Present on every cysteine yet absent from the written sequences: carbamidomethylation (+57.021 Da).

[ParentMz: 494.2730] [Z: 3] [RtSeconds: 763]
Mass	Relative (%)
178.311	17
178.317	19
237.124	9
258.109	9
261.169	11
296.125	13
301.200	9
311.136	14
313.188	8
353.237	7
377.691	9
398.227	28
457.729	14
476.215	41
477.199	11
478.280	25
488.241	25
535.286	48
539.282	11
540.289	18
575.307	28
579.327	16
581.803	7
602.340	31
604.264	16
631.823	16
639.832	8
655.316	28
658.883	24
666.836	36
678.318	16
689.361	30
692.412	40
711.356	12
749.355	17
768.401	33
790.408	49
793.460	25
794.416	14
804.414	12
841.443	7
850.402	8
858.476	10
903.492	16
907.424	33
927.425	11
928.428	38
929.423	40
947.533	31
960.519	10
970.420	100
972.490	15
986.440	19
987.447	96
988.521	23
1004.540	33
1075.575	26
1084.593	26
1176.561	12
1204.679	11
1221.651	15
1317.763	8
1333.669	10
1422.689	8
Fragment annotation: z4 (478.28), z5 +T (579.33), z6 +I (692.41), z7 +T (793.46), z9 +GP (947.53), z10 +H (1084.59), z11 +H (1221.65), c2 +SR (261.17), c3 +H (398.23), c4 +H (535.29), c6 +GP (689.36), c7 +T (790.41), c8 +I (903.49), c9 +T (1004.54), c10 +A (1075.58), c11^2 +K (602.34), c12^2 +L (658.88)
Candidates:
  SRHHGPTITAKLY [0.99]
PTMs: none; Calculated monoisotopic mass: 1479.7946 Da; Mass error: +1.7 ppm; Bond coverage: 10 of 12; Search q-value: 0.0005; Source protein: Protein AMBP (AMBP, P02760); Position in protein: 139-151; Species: Homo sapiens; Observed mass: 1479.797 Da; Stretches of unproven order: S1-R2, G5-P6

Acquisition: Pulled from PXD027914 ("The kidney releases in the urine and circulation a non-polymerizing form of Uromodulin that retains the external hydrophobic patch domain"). Species sampled: Homo sapiens. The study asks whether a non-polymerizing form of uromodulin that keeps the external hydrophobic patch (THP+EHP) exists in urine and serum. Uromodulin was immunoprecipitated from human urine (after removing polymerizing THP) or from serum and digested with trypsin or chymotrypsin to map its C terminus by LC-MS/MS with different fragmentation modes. Sample conditions: method: Orbitrap Fusion Lumos, chymotrypsin digest, EThcD. The proteins had been digested by chymotrypsin. Fragmentation | EThcD.